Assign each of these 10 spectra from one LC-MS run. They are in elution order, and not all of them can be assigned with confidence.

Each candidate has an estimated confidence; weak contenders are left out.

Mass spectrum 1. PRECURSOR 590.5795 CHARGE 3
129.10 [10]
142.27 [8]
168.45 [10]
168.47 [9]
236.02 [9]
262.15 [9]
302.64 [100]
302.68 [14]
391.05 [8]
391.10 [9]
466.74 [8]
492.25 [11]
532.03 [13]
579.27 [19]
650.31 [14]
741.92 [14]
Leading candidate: EANC(cam)DKDASEASTESR
Assignment confidence: 0.90
Runners-up: none in contention
Mods: carbamidomethylation on C4
Elemental formula: C66H108N22O33S
Protein: Ral guanine nucleotide dissociation (EmuJ_000862300, A0A068Y8B2)
Protein's organism: Echinococcus multilocularis
Precursor neutral mass: 1768.717 Da
Ion assignments: {"y_2+": 262.15, "y_4+": 492.25, "y_5+": 579.27, "y_6+": 650.31}

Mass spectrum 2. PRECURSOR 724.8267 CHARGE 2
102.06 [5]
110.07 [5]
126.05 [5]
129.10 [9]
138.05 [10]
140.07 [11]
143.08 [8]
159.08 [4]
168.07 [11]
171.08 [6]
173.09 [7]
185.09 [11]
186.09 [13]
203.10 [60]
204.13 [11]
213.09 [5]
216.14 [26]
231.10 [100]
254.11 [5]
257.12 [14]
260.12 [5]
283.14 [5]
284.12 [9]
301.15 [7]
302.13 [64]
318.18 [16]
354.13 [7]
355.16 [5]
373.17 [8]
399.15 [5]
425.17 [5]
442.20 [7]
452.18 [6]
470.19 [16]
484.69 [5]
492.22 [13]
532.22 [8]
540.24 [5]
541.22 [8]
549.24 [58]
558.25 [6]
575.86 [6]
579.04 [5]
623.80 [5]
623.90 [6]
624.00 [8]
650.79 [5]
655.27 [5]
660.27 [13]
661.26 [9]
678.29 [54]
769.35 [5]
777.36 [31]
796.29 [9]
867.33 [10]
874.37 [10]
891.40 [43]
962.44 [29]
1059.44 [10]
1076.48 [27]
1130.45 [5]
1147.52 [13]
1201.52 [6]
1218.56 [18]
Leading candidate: not identified
Precursor neutral mass: 1447.639 Da

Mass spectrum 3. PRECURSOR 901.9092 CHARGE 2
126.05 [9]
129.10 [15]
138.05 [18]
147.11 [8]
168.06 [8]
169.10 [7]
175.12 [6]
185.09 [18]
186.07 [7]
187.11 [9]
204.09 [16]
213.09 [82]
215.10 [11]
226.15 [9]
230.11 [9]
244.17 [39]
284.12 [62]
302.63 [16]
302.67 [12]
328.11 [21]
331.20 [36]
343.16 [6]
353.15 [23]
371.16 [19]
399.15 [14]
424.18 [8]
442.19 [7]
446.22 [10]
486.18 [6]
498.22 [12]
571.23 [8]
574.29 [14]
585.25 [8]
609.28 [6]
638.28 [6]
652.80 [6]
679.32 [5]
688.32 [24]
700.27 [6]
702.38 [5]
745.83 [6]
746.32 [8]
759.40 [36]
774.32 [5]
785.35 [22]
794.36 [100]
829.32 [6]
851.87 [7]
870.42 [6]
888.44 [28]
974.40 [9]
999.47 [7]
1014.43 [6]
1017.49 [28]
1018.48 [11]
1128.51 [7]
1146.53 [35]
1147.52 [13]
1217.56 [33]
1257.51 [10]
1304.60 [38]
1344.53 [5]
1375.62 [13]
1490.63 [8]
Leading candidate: not identified
Precursor neutral mass: 1801.804 Da

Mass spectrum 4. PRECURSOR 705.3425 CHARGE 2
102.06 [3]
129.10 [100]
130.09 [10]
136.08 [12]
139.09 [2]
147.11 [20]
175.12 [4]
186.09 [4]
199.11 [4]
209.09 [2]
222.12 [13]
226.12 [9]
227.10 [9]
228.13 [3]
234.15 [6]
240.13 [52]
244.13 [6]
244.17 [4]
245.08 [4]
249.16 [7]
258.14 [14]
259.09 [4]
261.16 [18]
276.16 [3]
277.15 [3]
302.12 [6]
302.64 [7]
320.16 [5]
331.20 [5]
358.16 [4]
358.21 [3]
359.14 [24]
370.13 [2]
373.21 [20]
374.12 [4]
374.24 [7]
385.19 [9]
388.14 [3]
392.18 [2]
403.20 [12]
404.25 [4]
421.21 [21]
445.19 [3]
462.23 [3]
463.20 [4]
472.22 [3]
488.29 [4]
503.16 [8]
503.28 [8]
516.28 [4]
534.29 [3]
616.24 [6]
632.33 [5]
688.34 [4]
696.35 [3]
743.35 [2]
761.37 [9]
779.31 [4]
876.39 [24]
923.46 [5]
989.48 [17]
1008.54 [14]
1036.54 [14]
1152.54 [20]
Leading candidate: KEDTM(ox)RM(ox)LEPK
Assignment confidence: 0.30
Runners-up: none in contention
Precursor neutral mass: 1408.670 Da
Ion assignments: {"imm(E)": 102.06, "y_1-H2O+": 129.10, "y_1-NH3+": 130.09, "y_1+": 147.11, "b_2-H2O+": 240.13, "y_2+": 244.17, "b_2+": 258.14, "y_3+": 373.21, "y_9+": 1152.54}

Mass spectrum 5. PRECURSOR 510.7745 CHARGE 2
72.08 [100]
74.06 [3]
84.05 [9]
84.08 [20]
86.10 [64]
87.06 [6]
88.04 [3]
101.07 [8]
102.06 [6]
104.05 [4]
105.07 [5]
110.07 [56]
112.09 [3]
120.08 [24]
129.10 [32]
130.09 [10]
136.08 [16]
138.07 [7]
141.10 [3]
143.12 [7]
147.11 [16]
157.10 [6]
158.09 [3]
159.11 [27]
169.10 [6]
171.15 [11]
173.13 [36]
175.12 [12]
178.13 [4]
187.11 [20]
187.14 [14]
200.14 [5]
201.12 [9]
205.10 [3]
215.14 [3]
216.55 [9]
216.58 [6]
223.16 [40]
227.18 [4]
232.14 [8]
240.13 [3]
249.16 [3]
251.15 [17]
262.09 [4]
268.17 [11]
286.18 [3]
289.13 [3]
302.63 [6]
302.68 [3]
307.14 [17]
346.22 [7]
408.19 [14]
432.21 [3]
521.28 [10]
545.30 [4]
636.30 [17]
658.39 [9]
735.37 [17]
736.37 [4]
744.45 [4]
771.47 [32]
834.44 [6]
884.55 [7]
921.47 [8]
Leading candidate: none found
Precursor neutral mass: 1019.534 Da

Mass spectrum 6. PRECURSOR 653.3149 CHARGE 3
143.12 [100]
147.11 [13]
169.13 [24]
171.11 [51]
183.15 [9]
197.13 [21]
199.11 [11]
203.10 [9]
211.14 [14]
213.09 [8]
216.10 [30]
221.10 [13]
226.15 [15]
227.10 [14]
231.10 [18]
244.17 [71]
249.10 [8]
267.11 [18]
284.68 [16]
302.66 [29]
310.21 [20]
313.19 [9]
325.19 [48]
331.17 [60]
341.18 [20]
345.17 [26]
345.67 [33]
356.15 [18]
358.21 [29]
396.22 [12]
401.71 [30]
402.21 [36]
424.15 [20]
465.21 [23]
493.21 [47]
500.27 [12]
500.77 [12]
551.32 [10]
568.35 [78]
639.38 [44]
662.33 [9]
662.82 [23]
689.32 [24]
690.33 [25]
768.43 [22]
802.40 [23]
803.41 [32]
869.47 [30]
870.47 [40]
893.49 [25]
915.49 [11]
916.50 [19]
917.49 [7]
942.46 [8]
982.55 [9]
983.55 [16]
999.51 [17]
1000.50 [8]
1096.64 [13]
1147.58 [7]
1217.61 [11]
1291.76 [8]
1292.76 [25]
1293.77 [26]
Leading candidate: SQLMSSPDLGHDLSSVER
Assignment confidence: 0.35
Runners-up: none in contention
Precursor neutral mass: 1956.923 Da
Ion assignments: {"b_2+": 216.10, "y_12++": 662.82, "y_8+": 942.46}
Probably co-isolated: VAPEEHPVLLTEAPLNPK, 3+, precursor 652.03. Ions: y_1+ 147.11, b_2+ 171.11, y_2+ 244.17, y_3+ 358.21, y_5+ 568.35, y_6+ 639.38, y_7+ 768.43, y_8+ 869.47, y_12+ 1291.76

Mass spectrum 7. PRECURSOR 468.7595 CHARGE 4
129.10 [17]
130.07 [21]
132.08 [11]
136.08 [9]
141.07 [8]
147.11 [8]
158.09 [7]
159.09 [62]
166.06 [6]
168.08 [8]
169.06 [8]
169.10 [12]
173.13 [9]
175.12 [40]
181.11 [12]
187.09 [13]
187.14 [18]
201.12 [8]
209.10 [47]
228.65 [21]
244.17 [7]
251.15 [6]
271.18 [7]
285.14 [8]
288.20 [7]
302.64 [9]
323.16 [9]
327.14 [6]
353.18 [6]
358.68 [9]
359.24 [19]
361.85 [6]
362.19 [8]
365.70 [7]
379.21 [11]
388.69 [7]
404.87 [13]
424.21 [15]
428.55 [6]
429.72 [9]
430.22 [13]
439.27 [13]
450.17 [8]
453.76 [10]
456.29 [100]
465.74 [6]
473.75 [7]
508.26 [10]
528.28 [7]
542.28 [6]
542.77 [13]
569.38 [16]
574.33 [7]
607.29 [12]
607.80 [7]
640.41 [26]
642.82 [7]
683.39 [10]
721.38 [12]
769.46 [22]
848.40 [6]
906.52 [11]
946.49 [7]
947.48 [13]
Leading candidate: no peptide assigned
Precursor neutral mass: 1871.009 Da

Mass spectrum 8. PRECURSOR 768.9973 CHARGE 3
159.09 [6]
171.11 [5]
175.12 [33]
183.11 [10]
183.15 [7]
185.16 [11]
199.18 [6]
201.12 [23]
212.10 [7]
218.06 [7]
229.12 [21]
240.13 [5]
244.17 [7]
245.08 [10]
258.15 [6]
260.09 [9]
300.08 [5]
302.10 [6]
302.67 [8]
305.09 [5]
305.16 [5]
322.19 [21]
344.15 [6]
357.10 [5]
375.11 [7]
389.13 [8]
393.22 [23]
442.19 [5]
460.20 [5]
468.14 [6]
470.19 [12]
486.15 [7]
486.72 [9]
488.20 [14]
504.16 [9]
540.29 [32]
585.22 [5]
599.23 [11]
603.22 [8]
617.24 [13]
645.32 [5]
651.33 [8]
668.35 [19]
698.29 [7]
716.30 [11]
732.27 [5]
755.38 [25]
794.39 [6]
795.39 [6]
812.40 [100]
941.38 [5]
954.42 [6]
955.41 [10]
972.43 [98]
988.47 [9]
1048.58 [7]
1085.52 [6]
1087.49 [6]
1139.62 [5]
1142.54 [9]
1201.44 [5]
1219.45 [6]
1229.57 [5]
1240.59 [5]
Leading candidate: none found
Precursor neutral mass: 2303.970 Da

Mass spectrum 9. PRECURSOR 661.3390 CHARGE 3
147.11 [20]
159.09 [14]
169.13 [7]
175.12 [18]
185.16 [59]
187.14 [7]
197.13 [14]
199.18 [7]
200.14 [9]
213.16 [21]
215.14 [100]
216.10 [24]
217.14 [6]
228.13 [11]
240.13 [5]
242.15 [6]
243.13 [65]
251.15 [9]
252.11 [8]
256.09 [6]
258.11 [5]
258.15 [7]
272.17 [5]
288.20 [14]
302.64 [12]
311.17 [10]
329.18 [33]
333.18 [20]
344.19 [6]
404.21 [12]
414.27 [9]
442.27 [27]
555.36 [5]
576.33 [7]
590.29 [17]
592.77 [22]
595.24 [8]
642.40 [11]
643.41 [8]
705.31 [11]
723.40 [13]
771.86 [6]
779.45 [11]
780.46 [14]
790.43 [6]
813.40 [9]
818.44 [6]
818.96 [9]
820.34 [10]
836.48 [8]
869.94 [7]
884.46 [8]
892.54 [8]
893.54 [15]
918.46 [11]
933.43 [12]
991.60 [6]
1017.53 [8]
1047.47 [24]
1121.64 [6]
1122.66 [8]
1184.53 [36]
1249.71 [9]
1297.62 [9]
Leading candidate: not identified
Precursor neutral mass: 1980.995 Da

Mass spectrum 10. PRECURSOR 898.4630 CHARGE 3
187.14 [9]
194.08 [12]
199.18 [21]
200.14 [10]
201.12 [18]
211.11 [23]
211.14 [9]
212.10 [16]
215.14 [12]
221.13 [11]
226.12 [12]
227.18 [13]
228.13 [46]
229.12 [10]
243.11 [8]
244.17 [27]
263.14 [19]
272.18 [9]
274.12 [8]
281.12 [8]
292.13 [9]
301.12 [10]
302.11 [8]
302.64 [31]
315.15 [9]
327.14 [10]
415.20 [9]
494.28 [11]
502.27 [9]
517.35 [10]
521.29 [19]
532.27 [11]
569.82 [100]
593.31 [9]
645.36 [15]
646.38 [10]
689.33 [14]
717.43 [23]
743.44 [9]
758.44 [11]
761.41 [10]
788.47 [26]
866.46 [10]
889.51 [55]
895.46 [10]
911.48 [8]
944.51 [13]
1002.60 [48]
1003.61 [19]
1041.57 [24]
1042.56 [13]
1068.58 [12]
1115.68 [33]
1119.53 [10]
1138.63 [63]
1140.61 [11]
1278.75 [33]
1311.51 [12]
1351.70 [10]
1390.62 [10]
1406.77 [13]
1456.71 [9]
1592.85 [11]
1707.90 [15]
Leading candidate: none found
Precursor neutral mass: 2692.367 Da

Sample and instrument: Source species: Echinococcus multilocularis. The study characterises the proteome of in vitro grown Echinococcus multilocularis metacestodes, comparing vesicle tissue, vesicle fluid and conditioned culture medium, plus vesicle fluid from infected mice, and uses targeted proteomics to follow uptake of HA-tagged antigen B subunits. Sample conditions: material: metacestode vesicle tissue; method: nanoLC C18, Q Exactive, data-dependent label-free. Proteins were proteolysed with trypsin. The data were collected using HCD fragmentation.